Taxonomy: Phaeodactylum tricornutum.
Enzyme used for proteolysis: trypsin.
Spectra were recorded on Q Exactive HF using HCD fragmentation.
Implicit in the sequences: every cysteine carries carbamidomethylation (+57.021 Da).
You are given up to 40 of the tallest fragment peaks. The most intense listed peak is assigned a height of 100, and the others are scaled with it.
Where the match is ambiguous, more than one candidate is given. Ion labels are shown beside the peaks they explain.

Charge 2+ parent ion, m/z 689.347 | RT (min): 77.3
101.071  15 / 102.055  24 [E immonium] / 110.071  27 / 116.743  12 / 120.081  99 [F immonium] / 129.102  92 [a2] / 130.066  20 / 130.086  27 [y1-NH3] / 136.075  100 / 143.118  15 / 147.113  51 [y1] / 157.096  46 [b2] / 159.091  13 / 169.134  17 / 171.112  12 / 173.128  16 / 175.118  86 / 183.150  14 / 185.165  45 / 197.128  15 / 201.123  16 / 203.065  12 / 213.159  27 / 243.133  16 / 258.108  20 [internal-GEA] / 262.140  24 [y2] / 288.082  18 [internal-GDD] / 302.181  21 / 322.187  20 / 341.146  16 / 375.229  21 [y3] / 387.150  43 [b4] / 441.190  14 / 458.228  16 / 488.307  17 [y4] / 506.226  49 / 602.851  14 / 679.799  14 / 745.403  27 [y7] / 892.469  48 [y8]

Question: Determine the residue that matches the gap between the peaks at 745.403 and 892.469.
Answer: Delta = 147.066; match: phenylalanine (F) (residue mass 147.068).

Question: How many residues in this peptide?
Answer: 13 residues.

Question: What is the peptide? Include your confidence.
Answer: {"VGDDVFGEALLDK": 0.99}

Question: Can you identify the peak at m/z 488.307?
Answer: The signal at m/z 488.307 corresponds to y4, namely the last 4 residues (LLDK), charge 1+.